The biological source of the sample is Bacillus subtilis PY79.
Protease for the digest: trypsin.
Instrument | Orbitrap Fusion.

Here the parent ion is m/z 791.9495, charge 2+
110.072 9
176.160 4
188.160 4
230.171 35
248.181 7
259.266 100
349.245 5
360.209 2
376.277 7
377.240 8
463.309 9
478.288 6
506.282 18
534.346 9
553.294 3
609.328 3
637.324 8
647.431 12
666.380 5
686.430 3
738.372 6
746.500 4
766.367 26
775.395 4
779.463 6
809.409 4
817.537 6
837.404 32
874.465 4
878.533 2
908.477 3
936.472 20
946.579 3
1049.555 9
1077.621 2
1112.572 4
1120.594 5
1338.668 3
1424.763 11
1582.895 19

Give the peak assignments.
{"y1": 376.277, "y2": 463.309, "y3": 534.346, "y4": 647.431, "y5": 746.500, "y6": 817.537, "y7": 946.579, "y8": 1077.621, "b1": 377.240, "b2": 506.282, "b3": 637.324, "b4": 766.367, "b5": 837.404, "b6": 936.472, "b7": 1049.555, "b8": 1120.594, "a1": 349.245, "a2": 478.288, "a3": 609.328, "a4": 738.372, "a5": 809.409, "a6": 908.477, "prec": 1582.895, "tag ion": 230.171}

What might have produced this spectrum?
(tmt)-FEMEAVLASK(tmt)
Confidence: secure

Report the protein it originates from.
Putative peroxiredoxin YkuU (ykuU, O34564), residues 13 to 22.

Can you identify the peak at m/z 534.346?
m/z: 534.346 | Ion: y3 | Description: the last 3 residues (ASK), charge 1+

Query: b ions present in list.
b1, b2, b3, b4, b5, b6, b7 and b8.